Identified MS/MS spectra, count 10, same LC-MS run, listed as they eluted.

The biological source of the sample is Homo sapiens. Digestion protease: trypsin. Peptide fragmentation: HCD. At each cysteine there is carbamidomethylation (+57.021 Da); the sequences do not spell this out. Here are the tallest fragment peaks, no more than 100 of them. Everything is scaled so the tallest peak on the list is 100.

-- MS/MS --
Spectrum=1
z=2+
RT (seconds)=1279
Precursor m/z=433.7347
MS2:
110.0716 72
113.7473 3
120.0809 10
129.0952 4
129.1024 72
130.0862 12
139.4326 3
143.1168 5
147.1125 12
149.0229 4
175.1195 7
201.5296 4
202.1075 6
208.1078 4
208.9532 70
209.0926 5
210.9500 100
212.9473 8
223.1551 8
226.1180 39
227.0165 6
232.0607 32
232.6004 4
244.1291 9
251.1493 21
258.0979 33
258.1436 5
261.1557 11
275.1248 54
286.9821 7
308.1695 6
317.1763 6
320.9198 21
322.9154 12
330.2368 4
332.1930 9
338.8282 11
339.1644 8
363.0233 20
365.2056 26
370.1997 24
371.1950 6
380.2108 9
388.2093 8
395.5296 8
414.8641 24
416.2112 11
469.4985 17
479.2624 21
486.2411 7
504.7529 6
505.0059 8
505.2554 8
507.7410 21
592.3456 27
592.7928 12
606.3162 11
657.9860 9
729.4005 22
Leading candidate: HHLFANK
Confidence: 99%
Close rivals: -
Modifications: none
Monoisotopic mass: 865.4559 Da
Protein: Beta-1,3-galactosyl-O-glycosyl-glycoprotein beta-1,6-N-acetylglucosaminyltransferase (GCNT1, Q02742)
Position in protein: 395-401
Taxon: Homo sapiens
Neutral mass: 865.455 Da
Fragment ions: y1 147.1125; y2 261.1557; y3 332.1930; y4 479.2624; y5 592.3456; y6 729.4005; y6++ 365.2056; b2 275.1248; b3 388.2093; b5 606.3162; y1-H2O 129.1024; y1-NH3 130.0862; y2-NH3 244.1291; b3-H2O 370.1997; imm H 110.0716; imm F 120.0809

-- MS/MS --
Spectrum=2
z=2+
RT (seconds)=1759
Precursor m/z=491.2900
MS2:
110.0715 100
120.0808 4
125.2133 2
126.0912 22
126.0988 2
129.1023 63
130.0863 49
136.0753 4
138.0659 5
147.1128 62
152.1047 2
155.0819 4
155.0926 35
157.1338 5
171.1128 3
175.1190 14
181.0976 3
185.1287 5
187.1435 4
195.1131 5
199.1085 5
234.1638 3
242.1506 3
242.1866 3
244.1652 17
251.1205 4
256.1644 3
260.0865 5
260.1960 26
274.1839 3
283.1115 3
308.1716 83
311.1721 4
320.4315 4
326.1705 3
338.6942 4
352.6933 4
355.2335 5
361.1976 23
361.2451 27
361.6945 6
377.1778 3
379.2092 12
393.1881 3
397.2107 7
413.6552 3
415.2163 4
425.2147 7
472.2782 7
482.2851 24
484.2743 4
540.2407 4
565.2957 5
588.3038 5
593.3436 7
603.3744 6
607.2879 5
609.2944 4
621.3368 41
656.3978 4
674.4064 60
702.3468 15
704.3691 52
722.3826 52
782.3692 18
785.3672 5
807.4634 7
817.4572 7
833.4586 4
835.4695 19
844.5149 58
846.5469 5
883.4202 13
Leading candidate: [Acetyl]-HKALETLK
Confidence: 90%
Close rivals: HK[Acetyl]ALETLK, 10%
Modifications: acetylation on the N-terminus
Monoisotopic mass: 980.5655 Da
Protein: Beta-1,3-galactosyl-O-glycosyl-glycoprotein beta-1,6-N-acetylglucosaminyltransferase (GCNT1, Q02742)
Position in protein: 420-427
Taxon: Homo sapiens
Neutral mass: 980.565 Da
Fragment ions, assuming the first: y1 147.1128; y2 260.1960; y3 361.2451; y5 603.3744; y6 674.4064; b2 308.1716; b3 379.2092; b5 621.3368; b5++ 311.1721; b6 722.3826; b6++ 361.6945; b7 835.4695; y1-H2O 129.1023; y1-NH3 130.0863; y2-H2O 242.1866; y4-H2O 472.2782; y6-H2O 656.3978; b3-H2O 361.1976; b6-H2O 704.3691; b6-H2O++ 352.6933; b7-H2O 817.4572; a5 593.3436; precursor-H2O++ 482.2851; internal AL-CO 157.1338; internal AL 185.1287; internal ALET 415.2163; imm H 110.0715

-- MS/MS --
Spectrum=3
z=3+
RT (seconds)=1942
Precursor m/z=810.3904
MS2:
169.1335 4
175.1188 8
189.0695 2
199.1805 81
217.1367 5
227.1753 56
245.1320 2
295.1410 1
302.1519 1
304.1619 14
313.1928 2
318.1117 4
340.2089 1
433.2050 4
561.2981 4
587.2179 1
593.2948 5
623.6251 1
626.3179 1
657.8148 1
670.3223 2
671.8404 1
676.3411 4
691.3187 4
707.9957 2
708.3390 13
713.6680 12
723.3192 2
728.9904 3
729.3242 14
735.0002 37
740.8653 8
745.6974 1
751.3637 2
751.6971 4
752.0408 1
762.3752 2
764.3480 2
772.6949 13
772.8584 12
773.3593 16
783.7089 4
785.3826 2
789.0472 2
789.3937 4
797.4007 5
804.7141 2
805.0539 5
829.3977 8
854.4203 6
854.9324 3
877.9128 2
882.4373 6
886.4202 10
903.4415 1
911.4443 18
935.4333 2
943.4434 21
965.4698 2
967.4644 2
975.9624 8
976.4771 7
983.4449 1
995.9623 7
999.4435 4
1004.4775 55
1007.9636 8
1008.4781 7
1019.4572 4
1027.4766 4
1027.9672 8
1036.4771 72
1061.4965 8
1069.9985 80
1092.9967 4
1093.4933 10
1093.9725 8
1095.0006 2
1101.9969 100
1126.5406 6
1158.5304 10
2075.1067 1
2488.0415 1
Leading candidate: LLMGENNLETERM[Oxidation]PSHKEER
Confidence: 99%
Close rivals: -
Modifications: oxidation on M13
Monoisotopic mass: 2428.1475 Da
Protein: Beta-1,3-galactosyl-O-glycosyl-glycoprotein beta-1,6-N-acetylglucosaminyltransferase (GCNT1, Q02742)
Position in protein: 235-254
Taxon: Homo sapiens
Neutral mass: 2428.149 Da
Fragment ions: y1 175.1188; y2 304.1619; y3 433.2050; y4 561.2981; y6 785.3826; y7 882.4373; y9++ 593.2948; y10++ 657.8148; y11++ 708.3390; y12++ 772.8584; y13++ 829.3977; y14++ 886.4202; y15++ 943.4434; y16++ 1007.9636; y17++ 1036.4771; y17+++ 691.3187; y18++ 1101.9969; y18+++ 735.0002; y19++ 1158.5304; y19+++ 772.6949; b2 227.1753; y11-CH4SO++ 676.3411; y12-NH3++ 764.3480; y13-CH4SO++ 797.4007; y14-CH4SO++ 854.4203; y14-NH3++ 877.9128; y15-CH4SO++ 911.4443; y16-CH4SO++ 975.9624; y16-NH3++ 999.4435; y17-CH4SO++ 1004.4775; y17-H2O++ 1027.4766; y17-NH3++ 1027.9672; y18-CH4SO++ 1069.9985; y18-H2O++ 1092.9967; y18-NH3++ 1093.4933; y19-CH4SO++ 1126.5406; b3-H2O 340.2089; a2 199.1805; precursor-NH3+++ 804.7141; internal MG 189.0695; internal LM-CO 217.1367; internal LM 245.1320; internal LMG 302.1519; internal MGE 318.1117; y12++ isotope 773.3593; precursor-NH3+++ isotope 805.0539

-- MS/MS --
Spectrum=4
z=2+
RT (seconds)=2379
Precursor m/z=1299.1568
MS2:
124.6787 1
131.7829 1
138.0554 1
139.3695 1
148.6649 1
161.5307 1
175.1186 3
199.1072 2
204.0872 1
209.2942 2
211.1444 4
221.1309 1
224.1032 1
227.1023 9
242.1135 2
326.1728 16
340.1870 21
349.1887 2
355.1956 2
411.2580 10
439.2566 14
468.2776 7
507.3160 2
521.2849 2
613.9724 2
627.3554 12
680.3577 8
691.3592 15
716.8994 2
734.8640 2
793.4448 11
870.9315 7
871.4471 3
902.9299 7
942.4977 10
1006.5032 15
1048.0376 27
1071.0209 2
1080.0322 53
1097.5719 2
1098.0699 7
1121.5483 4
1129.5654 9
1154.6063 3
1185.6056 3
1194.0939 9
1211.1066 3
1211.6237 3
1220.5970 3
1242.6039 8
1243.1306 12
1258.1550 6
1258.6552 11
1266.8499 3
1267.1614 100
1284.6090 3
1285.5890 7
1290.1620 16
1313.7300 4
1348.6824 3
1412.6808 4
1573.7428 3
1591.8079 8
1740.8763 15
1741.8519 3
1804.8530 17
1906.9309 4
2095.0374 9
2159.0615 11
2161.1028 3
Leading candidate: IPEVPGSLPASHKYDLSDM[Oxidation]QAVAR
Confidence: 90%
Close rivals: -
Modifications: oxidation on M19
Monoisotopic mass: 2596.2955 Da
Protein: Beta-1,3-galactosyl-O-glycosyl-glycoprotein beta-1,6-N-acetylglucosaminyltransferase (GCNT1, Q02742)
Position in protein: 329-352
Taxon: Homo sapiens
Neutral mass: 2596.299 Da
Fragment ions: y1 175.1186; y6 691.3592; y9 1006.5032; y11 1284.6090; y12 1412.6808; y16 1804.8530; y16++ 902.9299; y20 2159.0615; y20++ 1080.0322; y21++ 1129.5654; y22++ 1194.0939; y23++ 1242.6039; b2 211.1444; b3 340.1870; b4 439.2566; b7 680.3577; b8 793.4448; b12 1185.6056; b13 1313.7300; b15 1591.8079; b18 1906.9309; y6-CH4SO 627.3554; y9-CH4SO 942.4977; y11-CH4SO 1220.5970; y12-CH4SO 1348.6824; y16-CH4SO 1740.8763; y16-CH4SO++ 870.9315; y20-CH4SO++ 1048.0376; y20-H2O++ 1071.0209; y21-CH4SO++ 1097.5719; a4 411.2580; precursor-CH4SO++ 1267.1614; precursor-H2O++ 1290.1620; internal PE-CO 199.1072; internal PGS-H2O 224.1032; internal PE 227.1023; internal PGS 242.1135; internal PEV 326.1728; internal PGSL 355.1956; internal PASHK 521.2849

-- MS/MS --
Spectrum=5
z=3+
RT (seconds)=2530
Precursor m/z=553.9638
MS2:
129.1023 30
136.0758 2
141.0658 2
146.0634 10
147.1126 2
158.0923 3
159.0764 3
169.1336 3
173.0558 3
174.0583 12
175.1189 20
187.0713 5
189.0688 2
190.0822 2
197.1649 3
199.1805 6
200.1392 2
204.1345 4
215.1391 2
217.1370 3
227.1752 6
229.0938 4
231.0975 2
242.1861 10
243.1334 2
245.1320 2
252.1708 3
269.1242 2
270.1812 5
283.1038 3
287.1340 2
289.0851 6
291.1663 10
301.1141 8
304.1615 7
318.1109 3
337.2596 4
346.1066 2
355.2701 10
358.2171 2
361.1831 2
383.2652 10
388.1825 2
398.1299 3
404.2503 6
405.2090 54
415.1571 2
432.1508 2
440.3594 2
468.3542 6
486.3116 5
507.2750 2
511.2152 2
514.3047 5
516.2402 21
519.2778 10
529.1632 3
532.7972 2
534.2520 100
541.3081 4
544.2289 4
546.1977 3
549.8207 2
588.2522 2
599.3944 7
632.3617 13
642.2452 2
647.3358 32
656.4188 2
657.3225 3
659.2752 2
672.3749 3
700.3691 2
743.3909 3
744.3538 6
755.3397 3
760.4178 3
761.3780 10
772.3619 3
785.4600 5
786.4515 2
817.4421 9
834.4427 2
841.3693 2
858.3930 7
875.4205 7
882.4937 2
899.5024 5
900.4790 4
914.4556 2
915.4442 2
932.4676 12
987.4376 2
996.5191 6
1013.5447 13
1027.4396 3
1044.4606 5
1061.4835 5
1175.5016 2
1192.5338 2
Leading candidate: LKLLMGENNLETER
Confidence: 98%
Close rivals: -
Modifications: none
Monoisotopic mass: 1658.8662 Da
Protein: Beta-1,3-galactosyl-O-glycosyl-glycoprotein beta-1,6-N-acetylglucosaminyltransferase (GCNT1, Q02742)
Position in protein: 233-246
Taxon: Homo sapiens
Neutral mass: 1658.870 Da
Fragment ions: y1 175.1189; y2 304.1615; y3 405.2090; y4 534.2520; y5 647.3358; y6 761.3780; y7 875.4205; y9 1061.4835; y10 1192.5338; b2 242.1861; b3 355.2701; b4 468.3542; b5 599.3944; b6 656.4188; b7 785.4600; b8 899.5024; b9 1013.5447; b9++ 507.2750; b13++ 743.3909; y1-NH3 158.0923; y2-NH3 287.1340; y3-NH3 388.1825; y4-H2O 516.2402; y6-NH3 744.3538; y7-NH3 858.3930; y8-NH3 987.4376; y9-NH3 1044.4606; y10-NH3 1175.5016; y10-NH3++ 588.2522; b3-H2O 337.2596; b3-H2O++ 169.1336; b9-NH3 996.5191; a4 440.3594; internal GE-CO 159.0764; internal GE 187.0713; internal MG 189.0688; internal LL-CO 199.1805; internal LE-CO 215.1391; internal LM-CO 217.1370; internal LL 227.1752; internal NN 229.0938; internal ET 231.0975; internal LE 243.1334; internal LM 245.1320; internal GEN-H2O 283.1038; internal GEN 301.1141; internal MGE 318.1109; internal LLM 358.2171; internal GENN 415.1571; internal KLLM 486.3116

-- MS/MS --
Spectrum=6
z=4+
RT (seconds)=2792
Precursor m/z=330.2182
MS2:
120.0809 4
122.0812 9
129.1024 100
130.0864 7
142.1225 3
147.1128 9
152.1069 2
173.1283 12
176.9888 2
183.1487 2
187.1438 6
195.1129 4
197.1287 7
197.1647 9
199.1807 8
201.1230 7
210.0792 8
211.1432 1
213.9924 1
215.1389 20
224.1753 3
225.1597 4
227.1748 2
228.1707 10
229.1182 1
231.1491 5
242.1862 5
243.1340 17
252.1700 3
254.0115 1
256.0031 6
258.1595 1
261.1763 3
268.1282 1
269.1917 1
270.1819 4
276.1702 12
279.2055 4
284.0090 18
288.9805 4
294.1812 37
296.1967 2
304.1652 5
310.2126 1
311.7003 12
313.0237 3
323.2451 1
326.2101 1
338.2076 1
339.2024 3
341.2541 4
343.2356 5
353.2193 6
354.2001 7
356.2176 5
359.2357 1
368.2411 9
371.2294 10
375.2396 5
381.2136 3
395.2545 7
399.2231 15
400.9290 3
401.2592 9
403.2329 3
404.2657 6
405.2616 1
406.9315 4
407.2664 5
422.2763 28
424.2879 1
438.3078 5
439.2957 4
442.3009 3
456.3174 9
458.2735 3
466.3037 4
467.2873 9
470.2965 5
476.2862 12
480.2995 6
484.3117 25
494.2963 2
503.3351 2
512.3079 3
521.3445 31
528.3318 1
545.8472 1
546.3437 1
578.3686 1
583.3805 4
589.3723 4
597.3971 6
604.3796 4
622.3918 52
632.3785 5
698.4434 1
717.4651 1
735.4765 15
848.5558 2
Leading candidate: VKLEILTVKFK
Confidence: 99%
Close rivals: -
Modifications: none
Monoisotopic mass: 1316.8432 Da
Protein: Beta-1,3-galactosyl-O-glycosyl-glycoprotein beta-1,6-N-acetylglucosaminyltransferase (GCNT1, Q02742)
Position in protein: 73-83
Taxon: Homo sapiens
Neutral mass: 1316.844 Da
Fragment ions: y1 147.1128; y2 294.1812; y3 422.2763; y4 521.3445; y4++ 261.1763; y5 622.3918; y5++ 311.7003; y6 735.4765; y6++ 368.2411; y7 848.5558; y9++ 545.8472; y10+++ 406.9315; b2 228.1707; b3 341.2541; b4 470.2965; b5 583.3805; y1-H2O 129.1024; y1-NH3 130.0864; y2-H2O 276.1702; y3-H2O 404.2657; y4-H2O 503.3351; y5-H2O 604.3796; y6-H2O 717.4651; y6-H2O++ 359.2357; y8-H2O++ 480.2995; b2-NH3 211.1432; b3-H2O 323.2451; a4 442.3009; internal LEI-H2O 338.2076; internal KLE-H2O 353.2193; internal LEI 356.2176; internal KLE 371.2294; internal VKF 375.2396; internal TVKF 476.2862; internal KLEI 484.3117; imm F 120.0809; y10+++ isotope 407.2664; y9++ isotope 546.3437

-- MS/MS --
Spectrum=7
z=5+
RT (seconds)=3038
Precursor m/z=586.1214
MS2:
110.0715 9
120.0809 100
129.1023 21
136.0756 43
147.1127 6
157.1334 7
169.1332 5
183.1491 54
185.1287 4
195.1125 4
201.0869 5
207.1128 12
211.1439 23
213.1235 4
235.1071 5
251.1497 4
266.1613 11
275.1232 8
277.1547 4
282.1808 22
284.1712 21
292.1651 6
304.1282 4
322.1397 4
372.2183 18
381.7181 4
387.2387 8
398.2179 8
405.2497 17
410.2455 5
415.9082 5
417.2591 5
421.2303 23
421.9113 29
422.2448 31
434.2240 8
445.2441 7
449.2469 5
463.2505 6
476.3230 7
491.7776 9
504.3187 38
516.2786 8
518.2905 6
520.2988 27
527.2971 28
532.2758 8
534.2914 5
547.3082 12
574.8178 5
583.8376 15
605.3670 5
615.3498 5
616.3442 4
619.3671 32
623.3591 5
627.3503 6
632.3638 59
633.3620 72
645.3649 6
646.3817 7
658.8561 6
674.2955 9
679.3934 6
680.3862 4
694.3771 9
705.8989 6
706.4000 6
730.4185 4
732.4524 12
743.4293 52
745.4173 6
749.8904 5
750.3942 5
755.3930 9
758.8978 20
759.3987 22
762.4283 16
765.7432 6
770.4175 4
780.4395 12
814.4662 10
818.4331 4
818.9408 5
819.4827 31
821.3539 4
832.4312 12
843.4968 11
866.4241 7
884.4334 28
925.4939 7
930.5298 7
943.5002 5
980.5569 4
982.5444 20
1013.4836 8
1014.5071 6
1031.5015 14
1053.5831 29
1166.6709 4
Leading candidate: KYIVEPLSKEEAEFPIAYSIVVHHK
Confidence: 99%
Close rivals: -
Modifications: none
Monoisotopic mass: 2925.5640 Da
Protein: Beta-1,3-galactosyl-O-glycosyl-glycoprotein beta-1,6-N-acetylglucosaminyltransferase (GCNT1, Q02742)
Position in protein: 108-132
Taxon: Homo sapiens
Neutral mass: 2925.571 Da
Fragment ions: y1 147.1127; y2 284.1712; y3 421.2303; y4 520.2988; y5 619.3671; y6 732.4524; y7 819.4827; y7++ 410.2455; y8 982.5444; y8++ 491.7776; y9 1053.5831; y9++ 527.2971; y10 1166.6709; y10++ 583.8376; y11++ 632.3638; y11+++ 421.9113; y12++ 705.8989; y13++ 770.4175; b2 292.1651; b3 405.2497; b4 504.3187; b5 633.3620; b6 730.4185; b7 843.4968; b8 930.5298; b11++ 658.8561; b12++ 694.3771; b12+++ 463.2505; b13++ 758.8978; b14++ 832.4312; y1-H2O 129.1023; y2-H2O 266.1613; y9-H2O++ 518.2905; y11-H2O++ 623.3591; b3-H2O 387.2387; b5-H2O 615.3498; b13-H2O++ 749.8904; a4 476.3230; a5 605.3670; internal IA-CO 157.1334; internal PL-CO 183.1491; internal IA 185.1287; internal EA 201.0869; internal AY-CO 207.1128; internal PL 211.1439; internal AY 235.1071; internal HH 275.1232; internal YI 277.1547; internal PIA 282.1808; internal AYS-H2O 304.1282; internal AYS 322.1397; internal PIAY 445.2441; internal PIAYS 532.2758; internal PIAYSI 645.3649; imm H 110.0715; imm F 120.0809; imm Y 136.0756; y11+++ isotope 422.2448; y12++ isotope 706.4000; b13-H2O++ isotope 750.3942; b13++ isotope 759.3987

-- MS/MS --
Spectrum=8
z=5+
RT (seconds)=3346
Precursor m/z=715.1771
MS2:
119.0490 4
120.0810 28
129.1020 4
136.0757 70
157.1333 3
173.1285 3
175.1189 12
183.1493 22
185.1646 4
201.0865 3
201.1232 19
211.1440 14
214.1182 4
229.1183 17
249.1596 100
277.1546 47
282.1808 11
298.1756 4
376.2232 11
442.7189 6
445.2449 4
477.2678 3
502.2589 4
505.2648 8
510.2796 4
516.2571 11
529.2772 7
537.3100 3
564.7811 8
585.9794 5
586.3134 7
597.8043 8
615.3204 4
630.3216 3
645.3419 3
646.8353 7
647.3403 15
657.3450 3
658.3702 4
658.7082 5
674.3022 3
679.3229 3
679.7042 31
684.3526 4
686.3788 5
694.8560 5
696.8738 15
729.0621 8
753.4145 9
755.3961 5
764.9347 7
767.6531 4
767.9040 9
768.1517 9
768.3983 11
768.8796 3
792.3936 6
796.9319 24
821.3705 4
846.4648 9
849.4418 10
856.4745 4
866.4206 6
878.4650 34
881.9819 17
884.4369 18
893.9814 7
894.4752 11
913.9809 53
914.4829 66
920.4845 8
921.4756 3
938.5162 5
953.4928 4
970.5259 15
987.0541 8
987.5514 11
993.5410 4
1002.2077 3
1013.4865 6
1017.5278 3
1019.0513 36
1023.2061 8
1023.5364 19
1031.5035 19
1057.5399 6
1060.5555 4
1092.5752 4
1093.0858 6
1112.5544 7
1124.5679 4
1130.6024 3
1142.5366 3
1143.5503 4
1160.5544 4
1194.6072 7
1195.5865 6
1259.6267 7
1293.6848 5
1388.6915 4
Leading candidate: YIVEPLSKEEAEFPIAYSIVVHHKIEM[Oxidation]LDR
Confidence: 99%
Close rivals: -
Modifications: oxidation on M27
Monoisotopic mass: 3570.8432 Da
Protein: Beta-1,3-galactosyl-O-glycosyl-glycoprotein beta-1,6-N-acetylglucosaminyltransferase (GCNT1, Q02742)
Position in protein: 109-138
Taxon: Homo sapiens
Neutral mass: 3570.849 Da
Fragment ions: y1 175.1189; y6 792.3936; y7 920.4845; y8 1057.5399; y8++ 529.2772; y9 1194.6072; y9++ 597.8043; y10 1293.6848; y10++ 647.3403; y11++ 696.8738; y12++ 753.4145; y13++ 796.9319; y14++ 878.4650; y14+++ 585.9794; y15++ 913.9809; y16++ 970.5259; y17++ 1019.0513; y17+++ 679.7042; y18++ 1092.5752; y26+++ 1023.2061; b2 277.1546; b3 376.2232; b4 505.2648; b11++ 630.3216; b12 1388.6915; b12++ 694.8560; y8-CH4SO 993.5410; y9-CH4SO 1130.6024; y13-CH4SO++ 764.9347; y14-CH4SO++ 846.4648; y15-CH4SO++ 881.9819; y17-CH4SO++ 987.0541; a2 249.1596; a4 477.2678; internal LS-CO 173.1285; internal PL-CO 183.1493; internal EA 201.0865; internal LS 201.1232; internal PL 211.1440; internal VE 229.1183; internal PIA 282.1808; internal PLS 298.1756; internal PIAY 445.2449; internal PLSKEE 684.3526; imm F 120.0810; imm Y 136.0757; y14+++ isotope 586.3134; y15++ isotope 914.4829; y17-CH4SO++ isotope 987.5514; y26+++ isotope 1023.5364; y18++ isotope 1093.0858

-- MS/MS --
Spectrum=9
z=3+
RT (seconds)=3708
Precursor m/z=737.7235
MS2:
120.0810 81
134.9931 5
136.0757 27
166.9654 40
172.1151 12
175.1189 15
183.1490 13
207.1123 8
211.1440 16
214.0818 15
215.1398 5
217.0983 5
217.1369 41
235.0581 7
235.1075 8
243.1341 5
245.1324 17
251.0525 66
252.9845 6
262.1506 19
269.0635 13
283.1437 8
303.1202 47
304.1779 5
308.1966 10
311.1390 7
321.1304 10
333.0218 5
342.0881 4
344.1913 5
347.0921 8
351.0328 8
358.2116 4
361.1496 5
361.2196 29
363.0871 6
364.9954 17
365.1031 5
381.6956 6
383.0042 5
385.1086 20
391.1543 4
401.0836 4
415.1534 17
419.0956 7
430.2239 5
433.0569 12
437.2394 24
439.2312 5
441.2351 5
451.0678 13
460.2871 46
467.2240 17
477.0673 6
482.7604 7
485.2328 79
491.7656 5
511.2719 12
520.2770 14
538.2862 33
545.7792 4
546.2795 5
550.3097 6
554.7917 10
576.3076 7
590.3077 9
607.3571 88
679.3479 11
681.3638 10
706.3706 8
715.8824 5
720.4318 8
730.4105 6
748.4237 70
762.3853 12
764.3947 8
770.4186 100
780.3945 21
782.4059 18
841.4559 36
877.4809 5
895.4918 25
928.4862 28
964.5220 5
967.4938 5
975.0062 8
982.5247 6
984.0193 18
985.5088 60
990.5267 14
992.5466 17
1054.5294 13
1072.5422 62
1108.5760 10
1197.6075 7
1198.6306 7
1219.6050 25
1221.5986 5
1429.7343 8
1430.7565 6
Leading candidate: MLPPLETPLFSGSAYFVVSR
Confidence: 99%
Close rivals: -
Modifications: none
Monoisotopic mass: 2210.1446 Da
Protein: Beta-1,3-galactosyl-O-glycosyl-glycoprotein beta-1,6-N-acetylglucosaminyltransferase (GCNT1, Q02742)
Position in protein: 274-293
Taxon: Homo sapiens
Neutral mass: 2210.149 Da
Fragment ions: y1 175.1189; y2 262.1506; y3 361.2196; y4 460.2871; y5 607.3571; y5++ 304.1779; y6 770.4186; y7 841.4559; y8 928.4862; y9 985.5088; y10 1072.5422; y11 1219.6050; y13 1429.7343; y18++ 984.0193; b2 245.1324; b6 681.3638; b7 782.4059; b9 992.5466; y3-NH3 344.1913; y9-H2O 967.4938; y10-H2O 1054.5294; y13-H2O++ 706.3706; y18-H2O++ 975.0062; b7-H2O 764.3947; a2 217.1369; internal LP-CO 183.1490; internal FS-CO 207.1123; internal LP 211.1440; internal LE-CO 215.1398; internal FS-H2O 217.0983; internal FS 235.1075; internal LE 243.1341; internal YF-CO 283.1437; internal LPP 308.1966; internal YF 311.1390; internal PLF 358.2116; internal PPLE 437.2394; internal PLET 441.2351; internal PPLET 538.2862; imm F 120.0810; imm Y 136.0757

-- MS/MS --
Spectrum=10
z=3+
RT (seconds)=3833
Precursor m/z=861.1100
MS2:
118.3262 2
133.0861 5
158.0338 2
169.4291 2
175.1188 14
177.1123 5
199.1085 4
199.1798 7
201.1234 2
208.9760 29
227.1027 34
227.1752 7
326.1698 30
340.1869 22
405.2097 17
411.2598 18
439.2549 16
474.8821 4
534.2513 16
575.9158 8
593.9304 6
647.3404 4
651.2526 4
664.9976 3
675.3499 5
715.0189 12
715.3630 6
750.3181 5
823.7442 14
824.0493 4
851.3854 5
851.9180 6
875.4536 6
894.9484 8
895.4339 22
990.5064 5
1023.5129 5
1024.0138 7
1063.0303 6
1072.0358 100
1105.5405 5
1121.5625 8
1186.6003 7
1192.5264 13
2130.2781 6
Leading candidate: IPEVPGSLPASHKYDLSDMQAVAR
Confidence: 90%
Close rivals: -
Modifications: none
Monoisotopic mass: 2580.3006 Da
Protein: Beta-1,3-galactosyl-O-glycosyl-glycoprotein beta-1,6-N-acetylglucosaminyltransferase (GCNT1, Q02742)
Position in protein: 329-352
Taxon: Homo sapiens
Neutral mass: 2580.308 Da
Fragment ions: y1 175.1188; y6 675.3499; y9 990.5064; y10 1105.5405; y16++ 894.9484; y19++ 1023.5129; y20++ 1072.0358; y21++ 1121.5625; b3 340.1869; b4 439.2549; y20-H2O++ 1063.0303; a4 411.2598; internal PEV 326.1698; y19++ isotope 1024.0138